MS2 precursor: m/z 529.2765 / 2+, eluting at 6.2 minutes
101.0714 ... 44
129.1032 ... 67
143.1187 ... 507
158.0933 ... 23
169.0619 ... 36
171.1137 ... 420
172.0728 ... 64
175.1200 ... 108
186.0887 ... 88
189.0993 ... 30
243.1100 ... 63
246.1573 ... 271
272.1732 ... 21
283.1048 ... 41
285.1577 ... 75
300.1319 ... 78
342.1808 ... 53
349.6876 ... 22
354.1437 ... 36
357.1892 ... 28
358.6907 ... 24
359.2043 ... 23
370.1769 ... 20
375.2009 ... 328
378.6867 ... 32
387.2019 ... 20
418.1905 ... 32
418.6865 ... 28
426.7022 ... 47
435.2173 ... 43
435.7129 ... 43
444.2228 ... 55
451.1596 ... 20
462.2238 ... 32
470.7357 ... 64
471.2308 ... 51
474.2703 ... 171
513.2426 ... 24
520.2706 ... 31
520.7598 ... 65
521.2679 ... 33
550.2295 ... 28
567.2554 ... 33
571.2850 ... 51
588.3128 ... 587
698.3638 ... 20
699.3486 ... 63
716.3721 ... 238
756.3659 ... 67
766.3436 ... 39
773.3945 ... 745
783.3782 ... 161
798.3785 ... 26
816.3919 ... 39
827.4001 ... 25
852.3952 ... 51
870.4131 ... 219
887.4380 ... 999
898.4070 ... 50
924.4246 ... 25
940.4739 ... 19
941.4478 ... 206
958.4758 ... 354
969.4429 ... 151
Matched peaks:
175.1200,y1
246.1573,y2
375.2009,y3
474.2703,y4
588.3128,y5
716.3721,y6
358.6907,y6++
773.3945,y7
387.2019,y7++
887.4380,y8
444.2228,y8++
958.4758,y9
171.1137,b2
285.1577,b3
342.1808,b4
158.0933,y1-NH3
357.1892,y3-H2O
571.2850,y5-NH3
698.3638,y6-H2O
699.3486,y6-NH3
349.6876,y6-H2O++
756.3659,y7-NH3
378.6867,y7-NH3++
870.4131,y8-NH3
435.2173,y8-H2O++
435.7129,y8-NH3++
940.4739,y9-H2O
941.4478,y9-NH3
470.7357,y9-H2O++
471.2308,y9-NH3++
567.2554,b6-NH3
143.1187,a2
520.2706,prec-H2O++
520.7598,prec-NH3++
172.0728,internal NG
186.0887,internal AN
243.1100,internal QN
300.1319,internal NGQ
101.0714,Q immonium
Peptide call: VANGQNVEAR
How sure: near certain
Modified residues: none
Chemical formula: C42H72N16O16
Monoisotopic mass: 1056.5312 Da
Precursor mass error: +6.8 ppm
Intensity explained: 85%
Bonds covered: 9 of 9
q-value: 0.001
Source protein: 1,3-propanediol dehydrogenase (DEACI_0773, A0A8S0VVU0)
Location: 235-244
Organism: Acididesulfobacillus acetoxydans
Precursor neutral mass: 1056.538 Da
Peptide ends: one end was not made by the enzyme
Residues the ladder does not order: none

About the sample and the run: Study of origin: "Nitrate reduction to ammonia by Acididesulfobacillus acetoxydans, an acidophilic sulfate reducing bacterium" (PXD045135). The sample was taken from Acididesulfobacillus acetoxydans. Sample conditions: strain: DSM 29876; material: cells; medium: anoxic basal medium with glycerol and yeast extract; time: mid-exponential phase; treatment: nitrate as electron acceptor (20 mM nitrate). Digestion: trypsin. Acquisition: HCD on Orbitrap Exploris 480.